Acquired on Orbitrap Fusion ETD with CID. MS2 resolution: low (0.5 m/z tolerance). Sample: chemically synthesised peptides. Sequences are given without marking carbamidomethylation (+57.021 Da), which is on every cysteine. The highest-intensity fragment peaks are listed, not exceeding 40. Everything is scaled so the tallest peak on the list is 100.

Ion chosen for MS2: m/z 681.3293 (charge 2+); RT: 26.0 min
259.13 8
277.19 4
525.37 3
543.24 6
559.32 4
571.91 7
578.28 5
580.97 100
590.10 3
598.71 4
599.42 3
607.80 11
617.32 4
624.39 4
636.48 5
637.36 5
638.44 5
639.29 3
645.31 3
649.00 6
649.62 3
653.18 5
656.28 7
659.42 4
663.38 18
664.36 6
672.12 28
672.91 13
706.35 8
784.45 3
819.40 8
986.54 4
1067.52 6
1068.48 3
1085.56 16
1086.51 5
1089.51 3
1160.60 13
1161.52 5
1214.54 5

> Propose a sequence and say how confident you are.
SNPDELKTTVEE
Probability correct: 99%

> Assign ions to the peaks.
- y2, 277.19
- y5, 578.28
- y6, 706.35
- y7, 819.40
- y10, 1160.60
- y10^2+, 580.97
- b5, 543.24
- b6, 656.28
- b7, 784.45
- b9, 986.54
- b10, 1085.56
- b11, 1214.54
- b11^2+, 607.80
- y2-18, 259.13
- b10-18, 1067.52
- prec-18^2+, 672.12
- b10 isotope, 1086.51
- y10 isotope, 1161.52

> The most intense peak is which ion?
m/z 580.97 is labelled y10^2+, which refers to the last 10 residues (PDELKTTVEE), charge 2+.